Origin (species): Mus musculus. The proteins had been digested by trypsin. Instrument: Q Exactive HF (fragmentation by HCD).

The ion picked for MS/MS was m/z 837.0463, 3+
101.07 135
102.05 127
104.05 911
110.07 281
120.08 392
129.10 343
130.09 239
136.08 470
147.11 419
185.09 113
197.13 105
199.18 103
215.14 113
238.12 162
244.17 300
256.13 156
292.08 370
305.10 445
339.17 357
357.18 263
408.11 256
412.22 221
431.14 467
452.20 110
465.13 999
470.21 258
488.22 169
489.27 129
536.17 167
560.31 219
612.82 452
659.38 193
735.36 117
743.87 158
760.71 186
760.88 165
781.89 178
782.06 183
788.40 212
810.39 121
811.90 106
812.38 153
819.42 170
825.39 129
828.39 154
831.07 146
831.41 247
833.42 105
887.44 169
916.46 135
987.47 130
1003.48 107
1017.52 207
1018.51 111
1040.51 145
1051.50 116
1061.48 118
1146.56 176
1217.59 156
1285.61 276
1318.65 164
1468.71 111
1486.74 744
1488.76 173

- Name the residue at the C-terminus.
  The residue is lysine (K).

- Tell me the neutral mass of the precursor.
  2508.117 Da, where the mass equals 3 times (m/z − 1.00728).

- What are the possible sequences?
    [+42.0106]-MMCGAPSATMPATAETQEVADQVK (confidence 0.99)

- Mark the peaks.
  - imm Q, 101.07
- imm E, 102.05
- imm M, 104.05
- y1-H2O, 129.10
- y1-NH3, 130.09
- y1, 147.11
- int. PS, 185.09
- int. APS-H2O, 238.12
- int. APS, 256.13
- int. MCG, 292.08
- b2, 305.10
- int. QEV-H2O, 339.17
- int. QEV, 357.18
- b3, 408.11
- b4, 465.13
- int. PSATM, 488.22
- y4, 489.27
- b5, 536.17
- y5, 560.31
- y6, 659.38
- y14-NH3 2+, 735.36
- y14 2+, 743.87
- y7, 788.40
- y8, 916.46
- y19 2+, 987.47
- y9, 1017.52
- y21 2+, 1051.50
- y10, 1146.56
- y11, 1217.59
- y12, 1318.65
- y14-H2O, 1468.71
- y14, 1486.74

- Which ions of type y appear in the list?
  y1, y4, y5, y6, y7, y8, y9, y10, y11, y12, y14, y19 and y21.

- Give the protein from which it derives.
  Cystatin-B (Cstb, Q62426), residues 1 to 24.

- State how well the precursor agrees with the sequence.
  Theoretical m/z = 837.0408, thus error = +6.6 ppm.

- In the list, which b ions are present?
  b2, b3, b4 and b5.